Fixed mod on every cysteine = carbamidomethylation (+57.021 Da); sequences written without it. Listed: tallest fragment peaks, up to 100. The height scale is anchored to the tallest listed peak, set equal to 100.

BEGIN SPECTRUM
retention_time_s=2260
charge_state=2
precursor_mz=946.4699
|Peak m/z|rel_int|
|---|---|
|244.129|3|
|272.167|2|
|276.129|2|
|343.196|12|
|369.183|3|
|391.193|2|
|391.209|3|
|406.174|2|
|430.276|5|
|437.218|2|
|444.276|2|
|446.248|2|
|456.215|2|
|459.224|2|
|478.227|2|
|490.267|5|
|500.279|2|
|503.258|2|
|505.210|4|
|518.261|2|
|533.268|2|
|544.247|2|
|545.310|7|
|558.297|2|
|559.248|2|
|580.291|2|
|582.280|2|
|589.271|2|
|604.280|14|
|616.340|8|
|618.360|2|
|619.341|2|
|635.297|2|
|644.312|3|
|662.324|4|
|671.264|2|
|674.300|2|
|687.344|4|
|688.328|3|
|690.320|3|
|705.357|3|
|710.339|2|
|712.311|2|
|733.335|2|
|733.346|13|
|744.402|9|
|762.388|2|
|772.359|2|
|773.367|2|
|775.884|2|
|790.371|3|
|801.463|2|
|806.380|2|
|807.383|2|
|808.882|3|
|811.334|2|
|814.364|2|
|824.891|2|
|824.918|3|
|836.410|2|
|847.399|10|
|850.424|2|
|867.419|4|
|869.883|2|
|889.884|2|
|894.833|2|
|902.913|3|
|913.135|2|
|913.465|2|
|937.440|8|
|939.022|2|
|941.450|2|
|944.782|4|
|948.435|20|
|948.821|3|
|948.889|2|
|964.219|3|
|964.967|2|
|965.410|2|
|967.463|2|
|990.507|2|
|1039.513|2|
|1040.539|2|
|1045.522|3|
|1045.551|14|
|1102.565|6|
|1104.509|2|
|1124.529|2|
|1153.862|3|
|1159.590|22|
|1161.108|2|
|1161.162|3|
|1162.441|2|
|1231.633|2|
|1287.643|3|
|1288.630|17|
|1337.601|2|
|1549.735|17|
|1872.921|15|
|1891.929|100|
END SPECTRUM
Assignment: SGVVFDGAGGPGFQADVGVR
Confidence: 99%
Mass error: +1.5 ppm
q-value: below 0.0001
Protein's organism: Caulobacter vibrioides
Peaks accounted for:
| m/z | ion |
|---|---|
| 430.276 | y4 |
| 545.310 | y5 |
| 616.340 | y6 |
| 744.402 | y7 |
| 1045.551 | y10 |
| 1102.565 | y11 |
| 1159.590 | y12 |
| 580.291 | y12++ |
| 1287.643 | y14 |
| 1549.735 | y16 |
| 824.918 | y17++ |
| 244.129 | b3 |
| 343.196 | b4 |
| 490.267 | b5 |
| 662.324 | b7 |
| 733.346 | b8 |
| 790.371 | b9 |
| 847.399 | b10 |
| 644.312 | b7-H2O |
| 772.359 | b9-H2O |
| 705.357 | a8 |
| 1891.929 | precursor |

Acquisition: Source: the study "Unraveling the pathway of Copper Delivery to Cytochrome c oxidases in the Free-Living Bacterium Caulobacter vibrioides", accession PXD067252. Sample origin: Caulobacter vibrioides NA1000. Experimental condition: strain: NA1000; material: whole cells. Digestion was done with trypsin. Acquisition was done on timsTOF Pro.